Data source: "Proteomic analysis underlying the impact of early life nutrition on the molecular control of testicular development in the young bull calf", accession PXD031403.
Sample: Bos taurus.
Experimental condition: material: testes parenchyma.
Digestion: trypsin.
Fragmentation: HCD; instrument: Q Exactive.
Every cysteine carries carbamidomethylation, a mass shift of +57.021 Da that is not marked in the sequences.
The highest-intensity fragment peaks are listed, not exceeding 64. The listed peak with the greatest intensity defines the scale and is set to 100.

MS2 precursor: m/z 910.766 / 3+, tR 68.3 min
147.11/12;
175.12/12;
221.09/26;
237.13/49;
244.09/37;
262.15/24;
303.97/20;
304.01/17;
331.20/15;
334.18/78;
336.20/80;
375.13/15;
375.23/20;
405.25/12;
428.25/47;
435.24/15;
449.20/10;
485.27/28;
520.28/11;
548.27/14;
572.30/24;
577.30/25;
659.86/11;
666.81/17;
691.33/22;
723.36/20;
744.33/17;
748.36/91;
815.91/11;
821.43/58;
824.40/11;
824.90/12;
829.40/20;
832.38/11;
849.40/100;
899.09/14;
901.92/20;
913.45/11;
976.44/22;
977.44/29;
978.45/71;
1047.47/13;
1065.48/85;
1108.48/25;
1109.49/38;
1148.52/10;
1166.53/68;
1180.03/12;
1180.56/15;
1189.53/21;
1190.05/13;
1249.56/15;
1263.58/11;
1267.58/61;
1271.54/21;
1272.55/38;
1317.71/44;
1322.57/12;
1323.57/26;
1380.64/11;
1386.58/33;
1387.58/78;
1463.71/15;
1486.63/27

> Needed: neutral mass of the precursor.
It is 2729.276 Da, since (m/z − 1.00728) × 3 gives that value.

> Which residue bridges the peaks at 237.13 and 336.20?
A difference of 99.07 is observed; it matches valine (V), residue mass 99.07.

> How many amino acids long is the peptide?
Residue count: 26.

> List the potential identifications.
VHVPSGPFPDTESLTTSETGNSDISR
Estimated confidence: 99%

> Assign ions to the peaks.
- 849.40: y8
- 748.36: y7
- 1065.48: y10
- 336.20: b3
- 978.45: y9
- 1166.53: y11
- 1267.58: y12
- 821.43: b8
- 237.13: b2
- 262.15: y2
- 691.33: y6
- 1189.53: y23-NH3 2+
- 375.23: y3
- 723.36: b14-H2O 2+
- 666.81: b13-H2O 2+
- 1463.71: b14
- 1249.56: y12-H2O
- 1047.47: y10-H2O
- 175.12: y1
- 824.40: b16-H2O 2+
- 832.38: y8-NH3
- 1148.52: y11-H2O

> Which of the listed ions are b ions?
b2, b3, b8 and b14.

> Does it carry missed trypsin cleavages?
There are none.